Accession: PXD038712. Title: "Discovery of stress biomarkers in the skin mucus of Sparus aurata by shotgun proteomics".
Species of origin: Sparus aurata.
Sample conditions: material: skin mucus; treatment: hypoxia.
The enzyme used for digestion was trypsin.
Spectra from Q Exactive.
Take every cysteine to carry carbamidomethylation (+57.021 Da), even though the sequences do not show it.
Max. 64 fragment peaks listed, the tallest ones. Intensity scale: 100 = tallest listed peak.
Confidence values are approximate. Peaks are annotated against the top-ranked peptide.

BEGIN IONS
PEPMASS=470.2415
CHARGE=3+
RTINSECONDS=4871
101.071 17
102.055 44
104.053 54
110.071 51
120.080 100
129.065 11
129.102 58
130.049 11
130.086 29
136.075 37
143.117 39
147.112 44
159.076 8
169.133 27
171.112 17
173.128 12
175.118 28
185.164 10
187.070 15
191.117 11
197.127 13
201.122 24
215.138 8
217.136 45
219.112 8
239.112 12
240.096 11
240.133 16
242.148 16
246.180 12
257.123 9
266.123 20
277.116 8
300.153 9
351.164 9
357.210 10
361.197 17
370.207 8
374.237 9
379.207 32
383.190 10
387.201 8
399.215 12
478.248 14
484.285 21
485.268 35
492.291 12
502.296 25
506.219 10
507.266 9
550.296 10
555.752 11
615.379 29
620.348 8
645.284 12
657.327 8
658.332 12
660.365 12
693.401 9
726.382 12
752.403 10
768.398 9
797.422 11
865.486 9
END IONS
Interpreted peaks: 101.071 = imm. Q | 102.055 = a1 | 104.053 = imm. M | 120.080 = imm. F | 129.102 = y1-H2O | 130.086 = y1-NH3 | 147.112 = y1 | 240.133 = b2-H2O | 246.180 = y2 | 357.210 = y3-NH3 | 370.207 = internal IQQ | 374.237 = y3 | 387.201 = b3-H2O | 484.285 = y4-H2O | 485.268 = y4-NH3 | 502.296 = y4 | 615.379 = y5 | 645.284 = b5-H2O
What it could be:
1. EKFEEMIQQVK (99%)
Elemental formula: C62H101N15O20S
Calculated monoisotopic mass: 1407.7068 Da
Mass error: -2.9 ppm
Share of listed intensity explained: 43%
Organism: Sparus aurata
Order not shown by the fragments: E1-M6